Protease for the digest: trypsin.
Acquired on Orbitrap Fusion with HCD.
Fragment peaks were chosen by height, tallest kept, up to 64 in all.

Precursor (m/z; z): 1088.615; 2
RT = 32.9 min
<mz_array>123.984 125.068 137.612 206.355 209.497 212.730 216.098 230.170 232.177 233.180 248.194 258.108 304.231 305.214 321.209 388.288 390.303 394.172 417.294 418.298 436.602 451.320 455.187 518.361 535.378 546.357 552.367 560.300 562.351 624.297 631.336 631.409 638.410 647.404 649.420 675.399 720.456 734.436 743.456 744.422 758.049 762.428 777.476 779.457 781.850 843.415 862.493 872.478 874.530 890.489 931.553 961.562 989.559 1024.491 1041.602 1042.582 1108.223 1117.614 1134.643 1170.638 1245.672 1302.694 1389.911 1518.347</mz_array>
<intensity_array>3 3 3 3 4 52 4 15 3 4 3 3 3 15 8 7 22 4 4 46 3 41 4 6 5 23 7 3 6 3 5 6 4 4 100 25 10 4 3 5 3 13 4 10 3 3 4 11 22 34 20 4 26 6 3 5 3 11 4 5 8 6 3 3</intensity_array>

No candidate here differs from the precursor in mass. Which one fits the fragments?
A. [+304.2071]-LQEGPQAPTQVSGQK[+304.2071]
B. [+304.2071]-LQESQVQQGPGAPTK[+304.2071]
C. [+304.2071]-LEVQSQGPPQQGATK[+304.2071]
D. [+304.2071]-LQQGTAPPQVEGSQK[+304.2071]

B. b and y ions with a match: 4 for A, 16 for B, 4 for C and 3 for D.

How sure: secure
Fragment assignments: 216.098 is int SQ, 258.108 is int QE, 305.214 is intact tag, 390.303 is a1, 418.298 is b1, 451.320 is y1, 518.361 is a2, 546.357 is b2, 552.367 is y2, 631.409 is y3-H2O, 647.404 is a3, 649.420 is y3, 675.399 is b3, 720.456 is y4, 734.436 is a4, 744.422 is b4-H2O, 762.428 is b4, 777.476 is y5, 862.493 is a5, 872.478 is b5-H2O, 874.530 is y6, 890.489 is b5, 931.553 is y7, 961.562 is a6, 989.559 is b6, 1041.602 is y8-H2O, 1042.582 is y8-NH3, 1117.614 is b7, 1170.638 is y9-NH3, 1245.672 is b8, 1302.694 is b9